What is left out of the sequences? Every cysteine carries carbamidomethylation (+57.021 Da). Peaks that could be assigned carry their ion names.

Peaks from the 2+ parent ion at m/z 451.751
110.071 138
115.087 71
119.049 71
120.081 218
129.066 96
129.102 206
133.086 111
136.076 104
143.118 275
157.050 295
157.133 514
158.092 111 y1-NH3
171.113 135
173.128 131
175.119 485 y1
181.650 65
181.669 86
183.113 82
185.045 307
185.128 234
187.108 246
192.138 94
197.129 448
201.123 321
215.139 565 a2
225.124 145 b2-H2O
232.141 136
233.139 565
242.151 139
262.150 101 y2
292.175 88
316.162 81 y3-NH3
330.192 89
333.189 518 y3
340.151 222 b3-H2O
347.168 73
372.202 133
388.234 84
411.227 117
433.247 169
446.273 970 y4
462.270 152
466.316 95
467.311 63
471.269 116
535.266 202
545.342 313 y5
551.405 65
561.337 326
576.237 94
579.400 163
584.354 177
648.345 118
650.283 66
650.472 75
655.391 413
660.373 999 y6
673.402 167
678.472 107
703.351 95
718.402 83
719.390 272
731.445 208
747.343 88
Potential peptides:
1. EIDVLASR | 0.99
Molecular formula: C38H67N11O14 | Monoisotopic mass: 901.4869 Da | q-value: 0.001 | Protein: Probable pyruvate formate lyase activating protein PflA (Formate acetyltransferase activating enzyme) ([pyruvate formate-lyase] activating enzyme) (pflA, P95188) | Protein positions: 104-111 | Precursor neutral mass: 901.487 Da

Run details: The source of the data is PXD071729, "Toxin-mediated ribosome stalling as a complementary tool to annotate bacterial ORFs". Organism of origin: Mycobacterium tuberculosis H37Rv. The digesting enzyme was trypsin. Instrument for these spectra: Orbitrap Eclipse.